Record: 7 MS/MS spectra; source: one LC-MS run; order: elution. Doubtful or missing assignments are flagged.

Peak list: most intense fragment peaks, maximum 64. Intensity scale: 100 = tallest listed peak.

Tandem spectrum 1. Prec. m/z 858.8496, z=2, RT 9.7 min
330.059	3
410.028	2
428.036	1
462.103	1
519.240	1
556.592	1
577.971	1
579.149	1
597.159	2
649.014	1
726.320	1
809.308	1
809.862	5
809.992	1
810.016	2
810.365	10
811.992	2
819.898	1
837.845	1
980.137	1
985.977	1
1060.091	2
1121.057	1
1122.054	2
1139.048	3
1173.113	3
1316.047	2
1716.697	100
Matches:
1. S[+79.9663]VAGKEDNTDTDQEK [possible, 40%]
2. SVAGKEDNT[+79.9663]DTDQEK [unlikely, 10%]
3. SVAGKEDNTDT[+79.9663]DQEK [unlikely, 10%]
Interpreted peaks, taking the likeliest candidate:
prec 1716.697
prec-H3PO4^2 809.862
y4 519.240

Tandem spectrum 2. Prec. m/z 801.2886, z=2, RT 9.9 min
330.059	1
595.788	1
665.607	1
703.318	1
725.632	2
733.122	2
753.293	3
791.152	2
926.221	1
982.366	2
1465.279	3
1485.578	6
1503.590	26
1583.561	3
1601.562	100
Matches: no confident match

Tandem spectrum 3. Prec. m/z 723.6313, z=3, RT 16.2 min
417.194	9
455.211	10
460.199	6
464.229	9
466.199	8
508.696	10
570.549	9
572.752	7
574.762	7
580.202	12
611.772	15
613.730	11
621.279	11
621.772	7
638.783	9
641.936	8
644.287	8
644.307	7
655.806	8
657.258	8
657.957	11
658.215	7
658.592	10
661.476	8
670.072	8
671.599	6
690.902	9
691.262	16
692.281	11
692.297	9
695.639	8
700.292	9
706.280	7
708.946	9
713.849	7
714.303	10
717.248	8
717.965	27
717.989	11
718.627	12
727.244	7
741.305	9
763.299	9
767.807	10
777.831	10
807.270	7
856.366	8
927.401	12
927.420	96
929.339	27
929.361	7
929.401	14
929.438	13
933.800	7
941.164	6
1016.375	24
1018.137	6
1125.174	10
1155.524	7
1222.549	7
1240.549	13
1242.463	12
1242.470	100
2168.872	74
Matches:
1. SRSEPSPDAPESPSSC[+57.0215]S[+79.9663]PSK [possible, 55%]
2. SRSEPSPDAPESPSSC[+57.0215]SPS[+79.9663]K [unlikely, 15%]
3. SRSEPSPDAPESPSS[+79.9663]C[+57.0215]SPSK [unlikely, 10%]
Interpreted peaks, taking the likeliest candidate:
y11 1242.470
b9 927.420
prec 2168.872
prec-NH3^3 717.965
y8 929.339
y9 1016.375
b12-H2O^2 611.772
b12 1240.549
b9-H2O^2 455.211
y9^2 508.696
y14-H3PO4^2 714.303
y14^2 763.299
b8 856.366
y12^2 657.258
y11-H3PO4^2 572.752
b12-H2O 1222.549
b6 644.307
y5 658.215
y6-H2O 727.244

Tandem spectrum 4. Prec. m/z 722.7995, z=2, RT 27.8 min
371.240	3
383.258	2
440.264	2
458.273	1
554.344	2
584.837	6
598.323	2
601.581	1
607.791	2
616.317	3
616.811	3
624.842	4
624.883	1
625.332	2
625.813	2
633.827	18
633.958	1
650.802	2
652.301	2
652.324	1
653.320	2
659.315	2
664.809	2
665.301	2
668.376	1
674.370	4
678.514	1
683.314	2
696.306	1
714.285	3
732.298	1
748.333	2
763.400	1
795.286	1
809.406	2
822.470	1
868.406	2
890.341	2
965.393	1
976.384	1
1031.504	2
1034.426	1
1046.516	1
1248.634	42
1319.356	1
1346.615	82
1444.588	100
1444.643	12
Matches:
1. DMGSRDSAS[+79.9663]SVPR [possible, 40%]
2. DMGSRDSASS[+79.9663]VPR [unlikely, 35%]
3. DMGSRDS[+79.9663]ASSVPR [unlikely, 10%]
Interpreted peaks, taking the likeliest candidate:
prec 1444.588
prec-NH3^2 714.285
y3 371.240
y4-H2O 440.264
y6-H3PO4 598.323
y4 458.273
y6 696.306
b10-H3PO4 976.384

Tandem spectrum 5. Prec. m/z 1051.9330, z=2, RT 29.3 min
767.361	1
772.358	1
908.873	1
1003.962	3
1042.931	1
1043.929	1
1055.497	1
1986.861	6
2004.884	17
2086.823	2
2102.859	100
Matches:
1. NATLAWDSS[+79.9663]HSSIQNS[+79.9663]PK [unlikely, 10%]
2. NATLAWDSSHS[+79.9663]SIQNS[+79.9663]PK [unlikely, 10%]
3. NATLAWDSSHSS[+79.9663]IQNS[+79.9663]PK [unlikely, 10%]
4. NATLAWDS[+79.9663]SHSSIQNS[+79.9663]PK [unlikely, 10%]
Interpreted peaks, taking the likeliest candidate:
prec 2102.859
prec-H2O^2 1042.931
y15^2 908.873
b7 772.358

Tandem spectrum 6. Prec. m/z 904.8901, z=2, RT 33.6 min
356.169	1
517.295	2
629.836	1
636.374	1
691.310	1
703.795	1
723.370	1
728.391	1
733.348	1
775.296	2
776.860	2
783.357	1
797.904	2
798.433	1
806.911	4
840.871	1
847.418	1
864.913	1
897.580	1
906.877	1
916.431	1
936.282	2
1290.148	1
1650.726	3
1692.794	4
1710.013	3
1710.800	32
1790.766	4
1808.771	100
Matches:
1. SASQS[+79.9663]S[+79.9663]LDKLDQELK [likely, 65%]
2. SAS[+79.9663]QSS[+79.9663]LDKLDQELK [unlikely, 10%]
3. SAS[+79.9663]QS[+79.9663]SLDKLDQELK [unlikely, 10%]
Interpreted peaks, taking the likeliest candidate:
prec 1808.771
y13 1650.726
b13^2 775.296
y4 517.295
y13-H3PO4^2 776.860
b8 936.282
y6-NH3 728.391
y12-H3PO4^2 733.348

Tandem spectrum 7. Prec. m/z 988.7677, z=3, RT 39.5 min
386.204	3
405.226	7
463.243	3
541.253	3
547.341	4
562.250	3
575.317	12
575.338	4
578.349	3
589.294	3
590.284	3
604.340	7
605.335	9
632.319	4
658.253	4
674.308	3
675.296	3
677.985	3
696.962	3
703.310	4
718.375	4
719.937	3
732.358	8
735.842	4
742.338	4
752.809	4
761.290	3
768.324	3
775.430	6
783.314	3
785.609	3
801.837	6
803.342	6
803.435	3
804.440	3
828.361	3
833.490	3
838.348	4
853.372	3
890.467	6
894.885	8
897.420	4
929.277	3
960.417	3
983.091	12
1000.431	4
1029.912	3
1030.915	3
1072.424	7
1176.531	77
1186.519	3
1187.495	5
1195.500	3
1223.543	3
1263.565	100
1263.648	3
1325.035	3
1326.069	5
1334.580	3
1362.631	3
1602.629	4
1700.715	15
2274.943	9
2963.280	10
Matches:
1. GIQYIDLSSDS[+79.9663]EDVVSPNC[+57.0215]SNTVQEK [possible, 45%]
2. GIQYIDLSS[+79.9663]DSEDVVSPNC[+57.0215]SNTVQEK [unlikely, 35%]
3. GIQYIDLS[+79.9663]SDSEDVVSPNC[+57.0215]SNTVQEK [unlikely, 5%]
Interpreted peaks, taking the likeliest candidate:
y11 1263.565
y10 1176.531
b5 575.317
prec-NH3^3 983.091
y20 2274.943
y19-H2O^2 1072.424
y5 604.340
b8 890.467
a7 775.430
b14 1602.629
y6 718.375
y21^2 1195.500
y12 1362.631
b7 803.435
y15^2 853.372
y23-NH3^2 1325.035
y3-H2O 386.204

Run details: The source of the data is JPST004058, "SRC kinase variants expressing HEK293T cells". Sample origin: Homo sapiens. The sample: strain: HEK293T; material: cell lysate; extract: TiO2 phosphopeptide enrichment; genotype: GFP only (control). Proteins were proteolysed with trypsin.